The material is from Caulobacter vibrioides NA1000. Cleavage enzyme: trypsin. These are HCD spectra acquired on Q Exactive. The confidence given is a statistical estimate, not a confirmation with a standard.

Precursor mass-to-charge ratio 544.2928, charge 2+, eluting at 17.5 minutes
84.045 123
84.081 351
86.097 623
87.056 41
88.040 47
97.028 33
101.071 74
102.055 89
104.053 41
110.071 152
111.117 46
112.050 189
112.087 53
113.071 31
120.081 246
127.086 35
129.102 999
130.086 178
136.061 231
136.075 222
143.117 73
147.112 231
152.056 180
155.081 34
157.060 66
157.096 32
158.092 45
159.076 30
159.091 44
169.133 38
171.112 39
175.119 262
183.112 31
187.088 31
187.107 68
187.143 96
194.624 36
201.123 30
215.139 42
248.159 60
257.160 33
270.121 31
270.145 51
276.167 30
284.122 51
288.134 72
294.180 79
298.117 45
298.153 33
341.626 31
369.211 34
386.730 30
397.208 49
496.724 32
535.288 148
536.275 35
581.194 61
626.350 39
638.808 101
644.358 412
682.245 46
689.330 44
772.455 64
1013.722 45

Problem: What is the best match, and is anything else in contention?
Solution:
  EWKPGELTK - confident, 98%

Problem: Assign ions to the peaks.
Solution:
- y1-18, 129.102
- imm(L/I), 86.097
- y6, 644.358
- imm(K-17), 84.081
- y1, 147.112
- y1-17, 130.086
- precursor-18^2, 535.288
- imm(E-18), 84.045
- a1, 102.055
- a2, 288.134
- y7, 772.455
- y2, 248.159
- PGE internal, 284.122
- PGEL internal, 397.208
- b2-18, 298.117
- imm(W), 159.091
- y6-18, 626.350
- y7^2, 386.730

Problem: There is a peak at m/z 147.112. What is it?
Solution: m/z 147.112 is assigned as y1, that is, the last residue (K), charge 1+.

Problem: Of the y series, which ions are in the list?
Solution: y1, y2, y6 and y7.